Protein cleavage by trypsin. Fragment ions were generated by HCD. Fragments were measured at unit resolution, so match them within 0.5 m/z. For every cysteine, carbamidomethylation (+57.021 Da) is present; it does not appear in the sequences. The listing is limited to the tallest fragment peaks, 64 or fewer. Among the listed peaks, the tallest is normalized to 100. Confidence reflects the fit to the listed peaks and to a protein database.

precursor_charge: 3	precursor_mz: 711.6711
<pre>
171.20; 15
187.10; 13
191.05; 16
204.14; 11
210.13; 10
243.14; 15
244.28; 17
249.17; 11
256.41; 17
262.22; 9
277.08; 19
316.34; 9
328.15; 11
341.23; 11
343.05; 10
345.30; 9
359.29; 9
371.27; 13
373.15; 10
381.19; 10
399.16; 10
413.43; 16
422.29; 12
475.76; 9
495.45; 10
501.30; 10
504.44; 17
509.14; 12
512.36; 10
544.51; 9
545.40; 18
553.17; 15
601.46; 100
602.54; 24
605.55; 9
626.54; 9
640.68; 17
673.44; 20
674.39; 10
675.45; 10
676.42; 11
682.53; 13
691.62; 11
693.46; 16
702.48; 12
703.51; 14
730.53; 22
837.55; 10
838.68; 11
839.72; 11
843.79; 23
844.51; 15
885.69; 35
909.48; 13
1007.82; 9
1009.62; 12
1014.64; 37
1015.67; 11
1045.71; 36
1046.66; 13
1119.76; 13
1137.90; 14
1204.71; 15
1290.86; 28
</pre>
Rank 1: KLNEGDEVEFEIEPGQN[+0.9840]GK - very likely / KLNEGDEVEFEIEPGQ[+0.9840]NGK - long shot
The fragments leave the site open.
Modifications: deamidation on N17
Formula: C91H141N23O36
Mass error: +0.2 ppm
Explained intensity: 31%
Backbone bonds with an ion: 6 of 18
From protein: Cold shock protein, CSD family (DR_0907, Q9RVW4)
Position in protein: 87-105
Observed mass: 2131.991 Da
Residues whose order the peaks leave open: K1-V8, F10-E11, G15-K19
Identified fragments for the leading candidate:
y5+ 504.44
y6+ 601.46
y6+ isotope 602.54
b12-H2O++ 693.46
b12++ 702.48
y7+ 730.53
b8+ 885.69
b9+ 1014.64
b9+ isotope 1015.67
y10+ 1119.76
b11+ 1290.86